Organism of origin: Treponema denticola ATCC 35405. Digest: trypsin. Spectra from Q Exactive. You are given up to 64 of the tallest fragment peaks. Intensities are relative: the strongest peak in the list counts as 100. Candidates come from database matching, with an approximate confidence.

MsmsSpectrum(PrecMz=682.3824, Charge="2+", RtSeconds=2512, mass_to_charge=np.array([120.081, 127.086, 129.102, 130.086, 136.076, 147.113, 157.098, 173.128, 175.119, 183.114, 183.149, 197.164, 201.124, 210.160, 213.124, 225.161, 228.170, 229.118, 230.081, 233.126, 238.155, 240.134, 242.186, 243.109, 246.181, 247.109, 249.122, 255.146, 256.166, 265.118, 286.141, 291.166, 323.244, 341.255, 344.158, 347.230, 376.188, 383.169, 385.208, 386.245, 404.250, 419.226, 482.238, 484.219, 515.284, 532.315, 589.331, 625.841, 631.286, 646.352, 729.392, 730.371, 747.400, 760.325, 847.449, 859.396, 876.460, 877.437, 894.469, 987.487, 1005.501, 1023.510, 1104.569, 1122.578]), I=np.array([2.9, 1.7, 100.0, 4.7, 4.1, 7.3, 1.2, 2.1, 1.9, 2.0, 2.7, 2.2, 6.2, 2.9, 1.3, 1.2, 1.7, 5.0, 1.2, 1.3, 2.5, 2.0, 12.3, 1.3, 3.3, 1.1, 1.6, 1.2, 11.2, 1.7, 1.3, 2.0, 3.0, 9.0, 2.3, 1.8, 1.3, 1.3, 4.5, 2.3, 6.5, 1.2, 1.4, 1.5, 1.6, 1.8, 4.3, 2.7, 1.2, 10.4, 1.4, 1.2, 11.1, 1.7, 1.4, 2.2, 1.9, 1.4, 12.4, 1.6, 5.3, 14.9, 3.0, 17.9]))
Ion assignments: 147.113 [y1] | 246.181 [y2] | 347.230 [y3] | 404.250 [y4] | 589.331 [y6] | 646.352 [y7] | 747.400 [y8] | 894.469 [y9] | 1023.510 [y10] | 1122.578 [y11] | 625.841 [y12++] | 242.186 [b2] | 341.255 [b3] | 129.102 [y1-H2O] | 130.086 [y1-NH3] | 228.170 [y2-H2O] | 515.284 [y5-NH3] | 729.392 [y8-H2O] | 730.371 [y8-NH3] | 876.460 [y9-H2O] | 877.437 [y9-NH3] | 1005.501 [y10-H2O] | 1104.569 [y11-H2O] | 225.161 [b2-NH3] | 323.244 [b3-H2O] | 173.128 [internal-TV-CO] | 183.114 [internal-TV-H2O] | 201.124 [internal-TV] | 229.118 [internal-VE] | 243.109 [internal-GGQ] | 249.122 [internal-FT] | 344.158 [internal-TGGQ] | 376.188 [internal-VEF] | 120.081 [imm(F)]
Sequence: IKVEFTGGQGTVK (confidence 0.99)
Modified residues: none | Backbone bonds with an ion: 11 of 12 | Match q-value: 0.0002 | Protein match: Uncharacterized protein (TDE_2708, Q73J68) | Stretches of unproven order: G8-Q9